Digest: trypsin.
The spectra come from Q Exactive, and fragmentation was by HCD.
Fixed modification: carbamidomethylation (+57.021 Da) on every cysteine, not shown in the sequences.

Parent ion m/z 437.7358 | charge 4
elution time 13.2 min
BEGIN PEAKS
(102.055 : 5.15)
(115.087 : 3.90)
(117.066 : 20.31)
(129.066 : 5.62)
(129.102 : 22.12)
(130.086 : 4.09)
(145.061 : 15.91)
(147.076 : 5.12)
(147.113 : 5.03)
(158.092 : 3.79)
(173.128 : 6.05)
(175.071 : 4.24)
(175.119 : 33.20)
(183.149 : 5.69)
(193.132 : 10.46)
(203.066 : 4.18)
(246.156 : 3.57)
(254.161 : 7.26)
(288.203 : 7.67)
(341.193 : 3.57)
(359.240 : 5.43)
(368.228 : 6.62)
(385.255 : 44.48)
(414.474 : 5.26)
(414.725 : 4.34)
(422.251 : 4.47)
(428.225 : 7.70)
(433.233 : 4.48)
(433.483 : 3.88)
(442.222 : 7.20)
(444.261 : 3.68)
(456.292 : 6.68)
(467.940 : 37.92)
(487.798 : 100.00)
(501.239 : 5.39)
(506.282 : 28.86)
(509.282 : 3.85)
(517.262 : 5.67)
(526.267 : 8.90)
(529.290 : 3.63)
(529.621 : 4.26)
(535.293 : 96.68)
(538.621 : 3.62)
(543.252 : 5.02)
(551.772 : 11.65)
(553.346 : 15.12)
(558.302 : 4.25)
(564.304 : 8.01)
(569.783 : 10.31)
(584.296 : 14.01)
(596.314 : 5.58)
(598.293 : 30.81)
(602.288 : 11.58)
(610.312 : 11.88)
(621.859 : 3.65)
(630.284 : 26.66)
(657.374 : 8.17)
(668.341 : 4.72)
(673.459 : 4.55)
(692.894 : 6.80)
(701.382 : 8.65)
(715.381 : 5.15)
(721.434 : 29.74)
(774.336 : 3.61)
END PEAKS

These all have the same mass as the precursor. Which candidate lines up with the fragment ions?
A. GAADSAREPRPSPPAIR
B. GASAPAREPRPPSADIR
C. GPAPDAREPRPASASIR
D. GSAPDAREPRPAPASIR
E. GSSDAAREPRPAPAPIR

E (GSSDAAREPRPAPAPIR). Series b and y, matched ions: 8 for A, 4 for B, 4 for C, 5 for D and 16 for E.

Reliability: 99%
Annotation: 102.055 (imm. E) | 117.066 (a2+) | 145.061 (b2+) | 147.076 (int(SS-CO)) | 158.092 (y1-NH3+) | 175.071 (int(SS)) | 175.119 (y1+) | 193.132 (y3++) | 203.066 (int(SD)) | 254.161 (int(PR)) | 288.203 (y2+) | 368.228 (y3-NH3+) | 385.255 (y3+) | 422.251 (int(PRPA)) | 428.225 (int(AARE)) | 433.233 (prec-H2O++++) | 433.483 (prec-NH3++++) | 444.261 (y12+++) | 456.292 (y4+) | 467.940 (y13+++) | 487.798 (y9++) | 506.282 (y14+++) | 535.293 (y15+++) | 553.346 (y5+) | 564.304 (y16+++) | 598.293 (b12++) | 621.859 (y11-NH3++) | 657.374 (y12-NH3++) | 692.894 (y13-NH3++) | 721.434 (y7+) | 774.336 (b8+)